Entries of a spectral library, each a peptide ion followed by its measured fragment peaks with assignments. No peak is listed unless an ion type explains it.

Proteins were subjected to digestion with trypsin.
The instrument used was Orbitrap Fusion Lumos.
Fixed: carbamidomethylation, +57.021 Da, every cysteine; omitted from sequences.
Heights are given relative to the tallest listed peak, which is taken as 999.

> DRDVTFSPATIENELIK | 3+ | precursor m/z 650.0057
mz:120.08 ab:241 = Imm-F
mz:147.11 ab:133 = y1
mz:187.14 ab:999 = y3++
mz:215.14 ab:382 = int TI
mz:486.22 ab:141 = b4
mz:564.32 ab:126 = y10++
mz:569.26 ab:153 = b5-H2O
mz:587.27 ab:323 = b5
mz:616.36 ab:124 = y5
mz:734.35 ab:339 = b6
mz:745.41 ab:405 = y6
mz:803.36 ab:367 = b7-H2O
mz:821.38 ab:779 = b7
mz:858.49 ab:263 = y7
mz:959.53 ab:395 = y8
mz:989.47 ab:153 = b9
mz:1072.49 ab:128 = b10-H2O
mz:1109.62 ab:206 = y10-H2O
P(correct): 0.99

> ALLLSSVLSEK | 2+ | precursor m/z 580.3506
mz:130.09 ab:41 = y1-NH3
mz:147.11 ab:64 = y1
mz:157.13 ab:650 = a2
mz:185.13 ab:630 = b2
mz:199.18 ab:242 = int LL-CO
mz:227.17 ab:98 = int LL
mz:256.13 ab:56 = int SSV-H2O
mz:258.15 ab:33 = y2-H2O
mz:274.14 ab:47 = int SSV
mz:298.21 ab:380 = b3
mz:345.18 ab:37 = y3-H2O
mz:363.19 ab:206 = y3
mz:476.27 ab:137 = y4
mz:575.34 ab:74 = y5
mz:662.37 ab:143 = y6
mz:749.40 ab:999 = y7
mz:844.48 ab:67 = y8-H2O
mz:862.48 ab:866 = y8
mz:975.57 ab:537 = y9
P(correct): 0.99

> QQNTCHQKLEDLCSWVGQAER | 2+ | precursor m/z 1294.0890
mz:110.07 ab:453 = Imm-H
mz:175.12 ab:495 = y1
mz:560.28 ab:905 = y5
mz:659.34 ab:403 = y6
mz:752.28 ab:323 = b6-NH3
mz:769.31 ab:398 = b6
mz:880.33 ab:534 = b7-NH3
mz:932.47 ab:437 = y8
mz:1034.47 ab:919 = b17-NH3++
mz:1092.49 ab:403 = y9
mz:1121.50 ab:460 = b9-NH3
mz:1205.58 ab:999 = y10
mz:1320.60 ab:608 = y11
mz:1449.65 ab:667 = y12
mz:1562.71 ab:418 = y13
mz:1690.79 ab:281 = y14
P(correct): 0.99

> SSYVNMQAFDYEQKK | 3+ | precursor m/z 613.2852
mz:102.05 ab:113 = Imm-E
mz:120.08 ab:115 = Imm-F
mz:129.10 ab:138 = y1-H2O
mz:136.08 ab:999 = Imm-Y
mz:147.08 ab:305 = a2
mz:175.07 ab:140 = b2
mz:214.12 ab:144 = int VN
mz:223.11 ab:156 = int SY-CO
mz:251.10 ab:104 = int SY
mz:320.12 ab:269 = b3-H2O
mz:338.13 ab:112 = b3
mz:377.18 ab:147 = int YVN
mz:695.37 ab:240 = y5
mz:810.40 ab:290 = y6
mz:957.47 ab:486 = y7
mz:1028.50 ab:581 = y8
mz:1139.54 ab:301 = y9-NH3
mz:1156.56 ab:204 = y9
mz:1287.60 ab:248 = y10
mz:1401.64 ab:388 = y11
mz:1500.71 ab:168 = y12
P(correct): 0.99

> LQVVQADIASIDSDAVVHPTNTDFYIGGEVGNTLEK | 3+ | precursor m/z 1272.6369
mz:101.07 ab:43 = Imm-Q
mz:110.07 ab:44 = Imm-H
mz:171.15 ab:48 = int VV-CO
mz:199.14 ab:51 = int VV
mz:225.12 ab:126 = b2-NH3
mz:228.13 ab:120 = int QV
mz:235.12 ab:44 = int HP
mz:242.15 ab:999 = b2
mz:258.14 ab:41 = y2-H2O
mz:276.16 ab:48 = y2
mz:300.16 ab:56 = int ADI
mz:315.13 ab:88 = int QAD
mz:327.20 ab:113 = int QVV
mz:341.22 ab:599 = b3
mz:389.24 ab:50 = y3
mz:414.19 ab:66 = int VQAD
mz:440.29 ab:105 = b4
mz:490.29 ab:75 = y4
mz:604.33 ab:60 = y5
mz:661.35 ab:237 = y6
mz:760.42 ab:124 = y7
mz:946.48 ab:81 = y9
mz:1003.50 ab:338 = y10
mz:1037.99 ab:49 = y19-NH3++
mz:1046.50 ab:44 = y19++
mz:1116.59 ab:120 = y11
mz:1279.65 ab:63 = y12
mz:1426.71 ab:87 = y13
mz:1954.92 ab:41 = y18
mz:1955.93 ab:75 = y18 isotope
mz:2361.15 ab:68 = y22
mz:2563.23 ab:52 = y24
mz:2878.36 ab:62 = y27
mz:3062.46 ab:46 = y29
mz:3248.54 ab:67 = y31
P(correct): 0.99